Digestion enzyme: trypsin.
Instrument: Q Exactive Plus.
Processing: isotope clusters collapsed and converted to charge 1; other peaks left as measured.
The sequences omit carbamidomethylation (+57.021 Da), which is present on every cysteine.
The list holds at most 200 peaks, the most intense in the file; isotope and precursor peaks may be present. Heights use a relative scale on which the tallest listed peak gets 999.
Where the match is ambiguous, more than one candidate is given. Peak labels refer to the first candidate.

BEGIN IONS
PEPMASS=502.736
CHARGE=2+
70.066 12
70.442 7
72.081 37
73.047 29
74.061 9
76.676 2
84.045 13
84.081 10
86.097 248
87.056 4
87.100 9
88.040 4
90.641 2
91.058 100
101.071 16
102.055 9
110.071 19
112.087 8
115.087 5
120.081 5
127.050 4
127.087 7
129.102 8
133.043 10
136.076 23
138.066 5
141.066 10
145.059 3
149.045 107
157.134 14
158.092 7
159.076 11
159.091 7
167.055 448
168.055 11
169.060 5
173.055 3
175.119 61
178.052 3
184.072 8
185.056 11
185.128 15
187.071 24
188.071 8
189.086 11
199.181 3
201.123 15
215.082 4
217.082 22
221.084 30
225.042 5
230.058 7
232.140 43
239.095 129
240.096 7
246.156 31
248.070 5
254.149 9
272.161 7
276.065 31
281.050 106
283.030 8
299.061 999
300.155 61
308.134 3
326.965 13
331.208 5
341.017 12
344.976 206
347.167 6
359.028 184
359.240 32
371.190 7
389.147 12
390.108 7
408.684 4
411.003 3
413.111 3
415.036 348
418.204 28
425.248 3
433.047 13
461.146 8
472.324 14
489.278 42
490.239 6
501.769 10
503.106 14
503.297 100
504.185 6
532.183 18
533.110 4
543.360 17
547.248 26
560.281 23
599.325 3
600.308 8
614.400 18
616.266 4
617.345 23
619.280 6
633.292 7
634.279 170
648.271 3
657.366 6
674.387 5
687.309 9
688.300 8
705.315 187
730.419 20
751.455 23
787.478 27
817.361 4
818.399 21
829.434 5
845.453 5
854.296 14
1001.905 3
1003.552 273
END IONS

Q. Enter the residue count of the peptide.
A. The peptide is 10 residues long.

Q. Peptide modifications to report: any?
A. None to report.

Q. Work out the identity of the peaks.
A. 84.045 [imm(E-H2O)], 86.097 [imm(L/I)], 87.100 [imm(L/I) 13C], 88.040 [imm(D)], 102.055 [imm(E)], 112.087 [imm(R-NH3)], 158.092 [y(1)-NH3], 159.076 [a(2)], 175.119 [y(1)], 187.071 [b(2)], 232.140 [y(2)], 272.161 [a(3)], 300.155 [b(3)], 347.167 [y(3)], 371.190 [b(4)], 418.204 [y(4)], 547.248 [y(5)], 616.266 [y(6)-H2O], 634.279 [y(6)], 687.309 [y(7)-H2O], 705.315 [y(7)], 818.399 [y(8)]

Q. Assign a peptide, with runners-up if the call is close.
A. {"ADIASEADGR": 0.99}

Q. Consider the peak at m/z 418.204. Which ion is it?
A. The peak at m/z 418.204 is the ion y(4), which here means the last 4 residues (ADGR), charge 1+.